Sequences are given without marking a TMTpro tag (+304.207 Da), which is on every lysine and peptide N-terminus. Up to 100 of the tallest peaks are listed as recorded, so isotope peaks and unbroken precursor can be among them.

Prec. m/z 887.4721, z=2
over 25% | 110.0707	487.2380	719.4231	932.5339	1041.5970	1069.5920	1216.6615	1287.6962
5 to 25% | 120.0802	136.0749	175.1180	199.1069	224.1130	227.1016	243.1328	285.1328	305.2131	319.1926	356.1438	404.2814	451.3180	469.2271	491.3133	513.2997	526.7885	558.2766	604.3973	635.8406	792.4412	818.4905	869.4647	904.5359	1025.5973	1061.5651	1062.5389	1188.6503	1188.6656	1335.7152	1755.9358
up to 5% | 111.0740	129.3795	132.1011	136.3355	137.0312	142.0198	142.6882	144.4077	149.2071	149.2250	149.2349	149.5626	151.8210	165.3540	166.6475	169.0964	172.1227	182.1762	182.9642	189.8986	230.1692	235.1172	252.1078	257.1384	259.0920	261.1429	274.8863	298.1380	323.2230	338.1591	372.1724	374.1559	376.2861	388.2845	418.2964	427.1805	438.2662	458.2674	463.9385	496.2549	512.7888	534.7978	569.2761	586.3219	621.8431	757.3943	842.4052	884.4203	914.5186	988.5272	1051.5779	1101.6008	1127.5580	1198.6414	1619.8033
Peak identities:
mz,ion
110.0707,imm. H
111.0740,imm. H isotope
120.0802,imm. F
169.0964,AP internal
199.1069,PE-28 internal
224.1130,NH-28 internal
227.1016,PE internal
243.1328,y2-18
252.1078,NH internal
257.1384,HF-28 internal
259.0920,EE internal
261.1429,y2
285.1328,HF internal
298.1380,APE internal
305.2131,cleaved tag
356.1438,PEE internal
372.1724,y3-18
376.2861,a1
404.2814,b1
427.1805,APEE internal
469.2271,y4-18
487.2380,y4
491.3133,b2
526.7885,b7-17^2+
558.2766,y5
604.3973,b3
635.8406,b9-17^2+
719.4231,b4
757.3943,b11^2+
818.4905,b5
842.4052,y7
904.5359,a6
914.5186,b6-18
932.5339,b6
1041.5970,a7
1051.5779,b7-18
1069.5920,b7
1188.6656,a8
1198.6414,b8-18
1216.6615,b8
1287.6962,b9
Call: VSLDVNHFAPEEL
Confidence in the match: high, 99%
Mods: only the fixed ones | Theoretical neutral mass: 1772.9270 Da | Precursor mass error: +1.5 ppm | Share of listed intensity explained: 76% | Cleavages seen: 10 of 12 | Protein match: Heat shock protein beta-1 (Hspb1, P14602) | Location: 101-113 | Cleavage: one end was not made by the enzyme

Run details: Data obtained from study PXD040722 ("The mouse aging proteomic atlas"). organism=Mus musculus. Conditions of this sample: strain: C57BL/6J; genotype: wild type; mixed in run: ages 6, 15, 24 and 30 months. The protein sample was treated with trypsin for digestion. The measurements were made on Orbitrap Fusion Lumos.